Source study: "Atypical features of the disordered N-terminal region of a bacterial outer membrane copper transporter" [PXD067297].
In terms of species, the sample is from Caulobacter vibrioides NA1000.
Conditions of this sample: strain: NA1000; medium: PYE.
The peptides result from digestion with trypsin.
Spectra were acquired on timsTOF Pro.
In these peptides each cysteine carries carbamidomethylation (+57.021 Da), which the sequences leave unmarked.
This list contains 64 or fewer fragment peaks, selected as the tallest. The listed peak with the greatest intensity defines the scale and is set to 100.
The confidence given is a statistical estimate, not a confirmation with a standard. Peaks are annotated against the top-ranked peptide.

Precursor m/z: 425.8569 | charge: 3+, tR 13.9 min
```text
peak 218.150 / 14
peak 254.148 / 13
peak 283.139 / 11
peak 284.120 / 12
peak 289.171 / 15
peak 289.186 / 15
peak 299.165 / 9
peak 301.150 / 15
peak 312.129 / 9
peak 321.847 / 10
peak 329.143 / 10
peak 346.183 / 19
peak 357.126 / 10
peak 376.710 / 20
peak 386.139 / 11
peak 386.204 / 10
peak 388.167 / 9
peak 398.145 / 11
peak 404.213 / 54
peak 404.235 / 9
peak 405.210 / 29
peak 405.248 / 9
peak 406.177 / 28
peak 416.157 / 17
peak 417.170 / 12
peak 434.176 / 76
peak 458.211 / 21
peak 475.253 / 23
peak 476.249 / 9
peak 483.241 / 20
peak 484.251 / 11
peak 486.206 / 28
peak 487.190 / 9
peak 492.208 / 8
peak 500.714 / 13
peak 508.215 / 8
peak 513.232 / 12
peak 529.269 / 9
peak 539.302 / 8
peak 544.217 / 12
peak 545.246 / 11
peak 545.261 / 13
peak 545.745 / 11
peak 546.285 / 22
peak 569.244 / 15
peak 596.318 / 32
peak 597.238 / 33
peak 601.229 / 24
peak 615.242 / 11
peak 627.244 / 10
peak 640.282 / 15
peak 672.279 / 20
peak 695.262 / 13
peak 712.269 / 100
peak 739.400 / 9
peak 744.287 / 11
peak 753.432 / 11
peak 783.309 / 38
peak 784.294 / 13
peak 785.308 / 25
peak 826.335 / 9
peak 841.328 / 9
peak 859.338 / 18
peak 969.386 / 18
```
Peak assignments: 218.15 is y_2 +AK | 289.19 is y_3 +A | 404.21 is y_4 +D | 475.25 is y_5 +A | 546.29 is y_6 +A | 545.25 is y_11 2+ | 615.24 is b_6 | 386.20 is y_4-H2O | 529.27 is y_6-NH3 | 508.22 is y_10-NH3 2+ | 434.18 is b_5-H2O | 597.24 is b_6-H2O | 712.27 is b_7-H2O | 783.31 is b_8-H2O | 969.39 is b_10-H2O | 329.14 is int(AADA) | 416.16 is int(HYD) | 487.19 is int(AHYD) | 545.75 is y_11 2+ iso1
First choice: EGGAHYDAADAAK
Confidence in the match: 0.99
PTMs: none
Mass error: -3.0 ppm
Share of listed intensity explained: 43%
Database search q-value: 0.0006
From protein: Carboxymethylenebutenolidase (CCNA_03874, A0A0H3CEA0)
Protein positions: 205-217
Protein's organism: Caulobacter vibrioides
Stretches of unproven order: E1-G2, G3-Y6, A12-K13